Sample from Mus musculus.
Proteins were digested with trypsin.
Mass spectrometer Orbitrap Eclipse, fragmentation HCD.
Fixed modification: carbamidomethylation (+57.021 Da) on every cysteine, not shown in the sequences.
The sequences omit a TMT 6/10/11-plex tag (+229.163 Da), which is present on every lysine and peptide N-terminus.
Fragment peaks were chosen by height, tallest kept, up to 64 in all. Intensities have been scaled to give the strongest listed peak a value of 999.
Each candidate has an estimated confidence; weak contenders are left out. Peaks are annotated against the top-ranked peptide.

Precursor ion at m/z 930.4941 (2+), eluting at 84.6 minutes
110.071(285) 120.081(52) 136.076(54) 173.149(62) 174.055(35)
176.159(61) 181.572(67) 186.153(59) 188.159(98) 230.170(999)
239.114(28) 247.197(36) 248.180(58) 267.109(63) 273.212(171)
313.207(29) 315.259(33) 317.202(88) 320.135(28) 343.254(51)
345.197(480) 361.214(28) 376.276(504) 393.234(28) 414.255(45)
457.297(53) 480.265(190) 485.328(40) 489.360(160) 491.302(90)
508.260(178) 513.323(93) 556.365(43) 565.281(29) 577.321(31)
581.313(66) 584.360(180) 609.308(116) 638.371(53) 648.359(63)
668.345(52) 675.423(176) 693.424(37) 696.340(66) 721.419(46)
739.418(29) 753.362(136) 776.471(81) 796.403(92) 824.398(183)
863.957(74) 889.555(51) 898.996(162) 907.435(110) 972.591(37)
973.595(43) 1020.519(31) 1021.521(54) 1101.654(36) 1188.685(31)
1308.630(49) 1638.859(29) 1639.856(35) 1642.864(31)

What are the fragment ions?
136.08 → immonium Y
230.17 → intact tag
317.20 → a1
345.20 → b1
376.28 → y1
480.27 → a2
489.36 → y2
508.26 → b2
581.31 → a3
609.31 → b3
668.35 → a4
675.42 → y4
696.34 → b4
753.36 → b5
776.47 → y5
796.40 → a6
824.40 → b6
889.56 → y6
907.44 → b7-CH4SO
972.59 → y7-CH4SO
973.60 → y7-CH4SO isotope
1020.52 → b8-CH4SO

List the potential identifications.
DYTSGAM(ox)LTGELK
Reliability: 0.99

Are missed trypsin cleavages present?
None present.